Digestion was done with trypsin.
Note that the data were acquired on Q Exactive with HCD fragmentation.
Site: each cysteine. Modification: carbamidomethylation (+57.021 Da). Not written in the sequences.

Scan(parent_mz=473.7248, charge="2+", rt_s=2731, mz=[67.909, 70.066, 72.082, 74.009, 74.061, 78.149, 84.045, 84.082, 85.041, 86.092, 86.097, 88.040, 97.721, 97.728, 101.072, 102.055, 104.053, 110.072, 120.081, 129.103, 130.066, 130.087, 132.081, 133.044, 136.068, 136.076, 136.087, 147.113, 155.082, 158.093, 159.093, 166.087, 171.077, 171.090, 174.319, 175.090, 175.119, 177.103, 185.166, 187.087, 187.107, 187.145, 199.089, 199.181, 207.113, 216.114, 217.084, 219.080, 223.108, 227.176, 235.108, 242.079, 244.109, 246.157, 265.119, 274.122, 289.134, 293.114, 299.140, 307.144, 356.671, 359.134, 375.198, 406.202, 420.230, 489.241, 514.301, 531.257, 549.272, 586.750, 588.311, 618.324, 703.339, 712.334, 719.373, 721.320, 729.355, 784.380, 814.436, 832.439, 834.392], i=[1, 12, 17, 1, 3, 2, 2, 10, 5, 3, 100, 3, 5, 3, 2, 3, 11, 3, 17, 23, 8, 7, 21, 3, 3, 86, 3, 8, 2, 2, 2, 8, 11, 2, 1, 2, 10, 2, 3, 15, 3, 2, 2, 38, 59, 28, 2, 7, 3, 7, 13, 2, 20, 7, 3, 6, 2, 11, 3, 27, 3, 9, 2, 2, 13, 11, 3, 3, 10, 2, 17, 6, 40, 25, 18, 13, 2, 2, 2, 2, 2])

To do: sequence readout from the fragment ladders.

The precursor, m/z 473.7248 with charge state 2+, has neutral mass 945.435 Da.

Take water plus a proton (19.018) as the start and read the y series from the C-terminus:
y1 175.119: +156.101 = R
y2 246.157: +71.038 = A
y3 375.198: +129.041 = E
y4 489.241: +114.043 = N
y5 588.311: +99.070 = V
y6 703.339: +115.028 = D
Delta mass, final y ion to intact peptide (MH+): 243.10 = maybe D + K, or D + Q, or E + N, or G + W; order not shown

b series | from N-terminus | start H+ (1.007):
b2 244.109: +243.102 = maybe D + Q, or E + N, or G + W; order not shown
b3 359.134: +115.025 = D

Sequence with mass gaps: <gap 243.102>DVNEAR.

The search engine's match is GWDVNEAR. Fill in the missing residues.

243.102 = GW (calculated 243.101)
The whole peptide comes to 945.430 Da, against 945.435 measured.

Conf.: secure
Fragment annotation: 72.082 V immonium, 84.045 E-H2O immonium, 88.040 D immonium, 102.055 E immonium, 158.093 y1-NH3, 159.093 W immonium, 175.119 y1, 216.114 a2, 244.109 b2, 246.157 y2, 359.134 b3, 375.198 y3, 489.241 y4, 588.311 y5, 703.339 y6